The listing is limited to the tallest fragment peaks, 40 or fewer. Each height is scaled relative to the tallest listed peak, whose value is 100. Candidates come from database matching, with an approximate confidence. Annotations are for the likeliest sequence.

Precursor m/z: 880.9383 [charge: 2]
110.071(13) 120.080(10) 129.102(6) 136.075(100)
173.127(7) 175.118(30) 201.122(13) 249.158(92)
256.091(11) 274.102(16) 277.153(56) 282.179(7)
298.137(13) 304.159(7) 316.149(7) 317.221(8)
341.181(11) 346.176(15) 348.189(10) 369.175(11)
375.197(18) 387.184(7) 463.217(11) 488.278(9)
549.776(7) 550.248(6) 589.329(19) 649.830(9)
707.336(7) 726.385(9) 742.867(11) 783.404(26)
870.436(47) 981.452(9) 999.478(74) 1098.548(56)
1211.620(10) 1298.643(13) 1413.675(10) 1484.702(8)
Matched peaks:
mz,ion
175.118,y1 +R
304.159,y2 +E
375.197,y3 +A
488.278,y4 +L
589.329,y5 +T
726.385,y6 +H
783.404,y7 +G
870.436,y8 +S
999.478,y9 +E
1098.548,y10 +V
549.776,y10++
1211.620,y11 +L
649.830,y12++ +S
1413.675,y13 +D
742.867,y14++ +A
277.153,b2 +YL
348.189,b3 +A
463.217,b4 +D
550.248,b5 +S
249.158,a2
173.127,internal SL-CO
201.122,internal SL
256.091,internal ADS-H2O
274.102,internal ADS
298.137,internal DSL-H2O
316.149,internal DSL
387.184,internal LADS
110.071,imm(H)
136.075,imm(Y)
ID: YLADSLVESGHTLAER (near certain, 99%)
Precursor error: -6.8 ppm
Share of listed intensity explained: 87%
Bonds covered: 14 of 15
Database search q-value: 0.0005

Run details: The peptides come from proteins digested with trypsin. The spectra come from Q Exactive, and fragmentation was by HCD.